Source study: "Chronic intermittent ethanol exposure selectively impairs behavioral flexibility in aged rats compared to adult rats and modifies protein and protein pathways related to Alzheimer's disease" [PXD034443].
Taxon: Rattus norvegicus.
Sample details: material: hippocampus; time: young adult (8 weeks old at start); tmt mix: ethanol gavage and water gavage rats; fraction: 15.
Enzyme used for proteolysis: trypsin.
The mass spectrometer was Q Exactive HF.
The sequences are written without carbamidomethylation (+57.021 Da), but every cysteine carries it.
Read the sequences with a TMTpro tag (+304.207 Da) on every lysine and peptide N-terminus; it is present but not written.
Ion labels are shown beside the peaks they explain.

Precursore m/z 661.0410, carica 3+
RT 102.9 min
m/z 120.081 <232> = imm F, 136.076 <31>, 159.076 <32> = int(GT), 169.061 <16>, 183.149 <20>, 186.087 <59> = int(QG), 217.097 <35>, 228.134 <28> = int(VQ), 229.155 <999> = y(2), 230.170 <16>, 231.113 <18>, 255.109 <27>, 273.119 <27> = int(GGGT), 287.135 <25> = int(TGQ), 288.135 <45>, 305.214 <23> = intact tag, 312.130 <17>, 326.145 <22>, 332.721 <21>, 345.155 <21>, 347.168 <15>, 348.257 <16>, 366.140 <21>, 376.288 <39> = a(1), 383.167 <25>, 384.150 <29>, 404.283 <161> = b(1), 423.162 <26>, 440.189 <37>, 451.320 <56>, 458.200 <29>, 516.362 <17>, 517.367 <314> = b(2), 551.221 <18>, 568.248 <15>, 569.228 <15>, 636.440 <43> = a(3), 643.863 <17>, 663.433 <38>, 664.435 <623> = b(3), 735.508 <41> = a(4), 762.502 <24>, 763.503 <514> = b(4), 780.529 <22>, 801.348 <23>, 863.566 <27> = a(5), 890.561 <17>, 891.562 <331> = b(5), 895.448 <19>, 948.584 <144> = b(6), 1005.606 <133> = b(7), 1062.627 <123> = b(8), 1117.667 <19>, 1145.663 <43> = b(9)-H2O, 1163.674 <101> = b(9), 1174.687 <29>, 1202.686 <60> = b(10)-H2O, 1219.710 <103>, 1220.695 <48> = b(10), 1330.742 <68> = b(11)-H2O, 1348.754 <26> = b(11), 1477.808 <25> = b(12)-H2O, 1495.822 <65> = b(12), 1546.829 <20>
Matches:
1. VIFVQGGGTGQFSAVPL (almost certain, 99%)
Molecular formula: C86[13C]7H146N20[15N]2O25
Calculated mass: 1980.1005 Da
Measured neutral mass: 1980.101 Da
Cleavage: one end was not made by the enzyme
Order not fixed by the main ion series: S13-V15, P16-L17